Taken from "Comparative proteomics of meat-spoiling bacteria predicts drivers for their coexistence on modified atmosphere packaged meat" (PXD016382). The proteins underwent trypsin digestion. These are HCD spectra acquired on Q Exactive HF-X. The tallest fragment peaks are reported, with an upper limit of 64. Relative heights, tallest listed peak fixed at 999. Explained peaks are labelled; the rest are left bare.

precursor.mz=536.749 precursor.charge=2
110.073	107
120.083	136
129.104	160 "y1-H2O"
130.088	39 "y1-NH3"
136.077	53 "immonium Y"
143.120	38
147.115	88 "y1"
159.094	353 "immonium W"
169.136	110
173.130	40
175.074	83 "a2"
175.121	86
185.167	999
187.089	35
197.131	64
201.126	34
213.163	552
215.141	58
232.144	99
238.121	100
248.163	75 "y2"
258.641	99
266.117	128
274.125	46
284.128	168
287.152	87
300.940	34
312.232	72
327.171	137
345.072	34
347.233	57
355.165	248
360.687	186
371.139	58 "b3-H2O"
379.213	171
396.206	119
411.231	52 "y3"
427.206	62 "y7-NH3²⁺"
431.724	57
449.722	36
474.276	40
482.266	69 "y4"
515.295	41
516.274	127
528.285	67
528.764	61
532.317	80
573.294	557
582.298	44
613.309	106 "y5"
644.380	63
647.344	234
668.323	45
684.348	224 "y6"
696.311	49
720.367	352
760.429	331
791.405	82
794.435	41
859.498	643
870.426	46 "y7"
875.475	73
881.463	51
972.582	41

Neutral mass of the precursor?
1071.483 Da = 2 × (m/z − 1.00728).

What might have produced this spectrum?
{"DSWAMAYTK": "99%"}
Likely also present: VIVIDNASIK (2+), giving b2 213.163, b3 312.232, y3 347.233, y5 532.317, y6 647.344, y7 760.429, y8 859.498, y9 972.582